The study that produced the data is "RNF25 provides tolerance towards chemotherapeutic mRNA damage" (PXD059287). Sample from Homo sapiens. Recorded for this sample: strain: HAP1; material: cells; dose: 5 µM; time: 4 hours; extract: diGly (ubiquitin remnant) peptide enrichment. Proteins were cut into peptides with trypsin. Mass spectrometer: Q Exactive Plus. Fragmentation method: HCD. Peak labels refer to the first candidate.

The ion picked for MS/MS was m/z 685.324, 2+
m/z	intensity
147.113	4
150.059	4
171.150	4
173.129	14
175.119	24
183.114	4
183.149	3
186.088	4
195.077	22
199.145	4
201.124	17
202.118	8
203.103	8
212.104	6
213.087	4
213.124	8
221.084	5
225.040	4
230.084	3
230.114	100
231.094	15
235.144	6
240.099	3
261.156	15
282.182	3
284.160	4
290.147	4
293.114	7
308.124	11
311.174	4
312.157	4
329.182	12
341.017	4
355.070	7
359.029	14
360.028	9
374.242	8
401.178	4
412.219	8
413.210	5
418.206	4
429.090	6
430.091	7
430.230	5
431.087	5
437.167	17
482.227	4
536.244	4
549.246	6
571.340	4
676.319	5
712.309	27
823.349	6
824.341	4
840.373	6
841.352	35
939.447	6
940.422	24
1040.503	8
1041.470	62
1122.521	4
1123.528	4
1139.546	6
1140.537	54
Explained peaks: y1+ 175.12; y2+ 290.15; y3+ 418.21; y4+ 549.25; y5+ 712.31; y6+ 841.35; y7+ 940.42; y8+ 1041.47; y9+ 1140.54; b2+ 230.11; b3+ 329.18; b4+ 430.23; y3-NH3+ 401.18; y6-H2O+ 823.35; y9-H2O+ 1122.52; b2-H2O+ 212.10; b2-NH3+ 213.09; b3-H2O+ 311.17; b3-NH3+ 312.16; b4-H2O+ 412.22; a2+ 202.12; precursor-H2O++ 676.32; int. VT-CO 173.13; int. VT-H2O 183.11; int. VT 201.12; int. Q[+0.9840]Y 293.11; y9-H2O+ iso1 1123.53
Call: TQVTVQ[+0.9840]YMQDR
ID confidence: very strong
Next best: none in contention
Formula: C57H92N16O21S | Intensity explained: 64% | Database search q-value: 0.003 | From protein: S-adenosylmethionine synthase isoform type-2 (MAT2A, P31153) | Position in protein: 182-192 | Organism: Homo sapiens | Residues whose order the peaks leave open: T1-Q2